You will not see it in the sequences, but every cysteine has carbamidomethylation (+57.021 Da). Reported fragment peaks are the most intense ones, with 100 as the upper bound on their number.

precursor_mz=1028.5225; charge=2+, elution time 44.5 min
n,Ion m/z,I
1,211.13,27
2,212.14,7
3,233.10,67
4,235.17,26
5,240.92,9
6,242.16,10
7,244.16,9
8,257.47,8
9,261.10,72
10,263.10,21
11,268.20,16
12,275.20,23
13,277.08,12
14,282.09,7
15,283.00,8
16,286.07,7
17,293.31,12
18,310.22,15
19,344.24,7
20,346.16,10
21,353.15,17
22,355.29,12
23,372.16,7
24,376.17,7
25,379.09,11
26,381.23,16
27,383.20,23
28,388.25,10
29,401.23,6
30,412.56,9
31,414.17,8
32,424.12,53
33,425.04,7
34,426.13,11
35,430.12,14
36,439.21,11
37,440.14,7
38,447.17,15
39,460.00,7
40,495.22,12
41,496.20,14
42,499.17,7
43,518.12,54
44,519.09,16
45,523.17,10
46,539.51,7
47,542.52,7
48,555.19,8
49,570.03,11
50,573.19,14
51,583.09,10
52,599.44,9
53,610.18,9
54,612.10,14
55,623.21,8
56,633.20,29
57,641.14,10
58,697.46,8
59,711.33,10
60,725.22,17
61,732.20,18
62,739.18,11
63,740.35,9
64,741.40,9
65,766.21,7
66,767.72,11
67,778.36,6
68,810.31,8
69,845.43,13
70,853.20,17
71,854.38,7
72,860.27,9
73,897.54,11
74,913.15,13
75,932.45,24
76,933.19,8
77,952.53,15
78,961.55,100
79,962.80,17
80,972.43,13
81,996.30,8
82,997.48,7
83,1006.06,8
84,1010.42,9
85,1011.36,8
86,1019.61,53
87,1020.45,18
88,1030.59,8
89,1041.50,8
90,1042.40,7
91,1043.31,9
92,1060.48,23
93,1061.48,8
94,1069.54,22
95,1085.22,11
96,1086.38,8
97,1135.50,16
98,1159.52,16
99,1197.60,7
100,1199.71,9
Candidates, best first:
  LPVADGGEGTVQSLVDATNGR [99%]
Calculated monoisotopic mass: 2055.0233 Da
Precursor mass error: +3.5 ppm
Bonds covered: 15 of 20
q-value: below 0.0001
Protein match: Glycerate kinase (glxK, P42100)
Protein's organism: Bacillus subtilis
Marked peaks: 346.16 = y3+; 447.17 = y4+; 518.12 = y5+; 633.20 = y6+; 732.20 = y7+; 845.43 = y8+; 932.45 = y9+; 1060.48 = y10+; 1159.52 = y11+; 211.13 = b2+; 310.22 = b3+; 381.23 = b4+; 496.20 = b5+; 610.18 = b7+; 739.18 = b8+; 996.30 = b11+; 430.12 = y4-NH3+; 778.36 = b9-H2O+; 282.09 = a3+; 353.15 = a4+; 711.33 = a8+; 1019.61 = precursor-H2O++; 519.09 = y5+ iso1; 1061.48 = y10+ iso1

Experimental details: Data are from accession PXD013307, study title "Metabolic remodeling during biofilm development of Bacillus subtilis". Species sampled: Bacillus subtilis subsp. subtilis NCIB 3610 = ATCC 6051 = DSM 10. The sample: strain: NCIB 3610; material: pellicle biofilm cells; time: 28 h. Protein digestion was performed with trypsin. Precursor fragmentation: HCD. The fragment scans are low resolution (about ±0.5 m/z).